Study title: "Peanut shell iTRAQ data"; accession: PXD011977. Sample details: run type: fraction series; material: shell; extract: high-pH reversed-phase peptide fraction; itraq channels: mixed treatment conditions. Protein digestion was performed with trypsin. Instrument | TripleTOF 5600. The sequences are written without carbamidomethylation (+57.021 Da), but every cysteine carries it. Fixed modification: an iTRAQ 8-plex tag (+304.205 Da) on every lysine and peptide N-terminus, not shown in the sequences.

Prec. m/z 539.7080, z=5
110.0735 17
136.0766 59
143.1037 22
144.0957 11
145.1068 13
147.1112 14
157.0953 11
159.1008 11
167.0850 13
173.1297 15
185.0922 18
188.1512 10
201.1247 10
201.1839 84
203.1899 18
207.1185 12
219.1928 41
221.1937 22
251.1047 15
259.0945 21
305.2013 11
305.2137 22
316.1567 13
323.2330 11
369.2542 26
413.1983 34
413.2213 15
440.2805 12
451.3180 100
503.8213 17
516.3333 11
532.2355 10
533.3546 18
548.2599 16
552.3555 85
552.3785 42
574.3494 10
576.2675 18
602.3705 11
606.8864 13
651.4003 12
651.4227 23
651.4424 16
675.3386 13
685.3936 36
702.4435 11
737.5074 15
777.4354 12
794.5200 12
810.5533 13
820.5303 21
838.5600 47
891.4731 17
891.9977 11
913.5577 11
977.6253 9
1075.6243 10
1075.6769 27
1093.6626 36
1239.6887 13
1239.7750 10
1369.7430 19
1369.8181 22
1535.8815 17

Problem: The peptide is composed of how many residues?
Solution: Number of residues: 16.

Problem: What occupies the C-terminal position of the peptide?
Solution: Lysine, K.

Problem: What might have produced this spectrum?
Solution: KTPASFEPSIDYVVTK
Conf.: 99%

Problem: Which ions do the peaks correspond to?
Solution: immonium Y at 136.0766, b1++ at 369.2542, internal PSID at 413.1983, y1 at 451.3180, b4++ at 503.8213, internal PASFE at 532.2355, y2 at 552.3555, y3 at 651.4424, b7++ at 685.3936, b1 at 737.5074, b9++ at 777.4354, a2 at 810.5533, b2-H2O at 820.5303, b2 at 838.5600, b11++ at 891.4731, y5 at 913.5577, b5-H2O at 1075.6769, b5 at 1093.6626, b7 at 1369.8181, b9-H2O at 1535.8815